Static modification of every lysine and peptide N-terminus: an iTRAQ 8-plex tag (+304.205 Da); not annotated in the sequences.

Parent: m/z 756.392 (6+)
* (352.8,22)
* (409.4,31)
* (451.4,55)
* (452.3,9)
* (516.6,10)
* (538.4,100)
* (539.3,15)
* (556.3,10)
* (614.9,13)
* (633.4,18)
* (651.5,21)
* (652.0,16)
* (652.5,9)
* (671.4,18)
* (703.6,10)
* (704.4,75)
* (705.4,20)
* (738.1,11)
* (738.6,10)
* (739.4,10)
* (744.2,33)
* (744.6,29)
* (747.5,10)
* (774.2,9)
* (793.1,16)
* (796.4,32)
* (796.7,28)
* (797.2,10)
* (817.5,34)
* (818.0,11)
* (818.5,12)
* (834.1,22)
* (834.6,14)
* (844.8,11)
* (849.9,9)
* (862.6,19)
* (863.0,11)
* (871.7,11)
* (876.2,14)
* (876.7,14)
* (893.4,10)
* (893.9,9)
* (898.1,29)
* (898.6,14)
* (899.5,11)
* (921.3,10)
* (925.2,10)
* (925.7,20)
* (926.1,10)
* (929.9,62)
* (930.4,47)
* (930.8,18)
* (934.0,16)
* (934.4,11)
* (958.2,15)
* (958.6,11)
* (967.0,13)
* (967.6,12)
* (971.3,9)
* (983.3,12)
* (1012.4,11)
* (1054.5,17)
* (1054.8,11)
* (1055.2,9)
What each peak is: b5++ 409.4, y1 451.4, y1 M+1 452.3, y2 538.4, y2 M+1 539.3, b3 633.4, y3 651.5, b4 704.4, b4 M+1 705.4, b5 817.5
Interpretation: VDNALQSGNSQESVTEQDSKDSTYSLSSTLTLSK selected as M+1 - uncertain or VDNALQSGN[+0.9840]SQESVTEQDSKDSTYSLSSTLTLSK - outside chance or VDNALQSGNSQESVTEQ[+0.9840]DSKDSTYSLSSTLTLSK - outside chance
The extra dalton could be deamidation or an isotope peak.

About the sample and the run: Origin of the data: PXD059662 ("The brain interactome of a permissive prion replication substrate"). organism=Mus musculus. Recorded for this sample: material: brain; treatment: in vivo formaldehyde crosslinking (transcardiac perfusion); extract: anti-PrP immunoprecipitation eluate (HuM-D18 Fab), tryptic peptides. The digesting enzyme was trypsin. Data were collected with CID fragmentation on Orbitrap Fusion. Fragment tolerance: 0.5 m/z.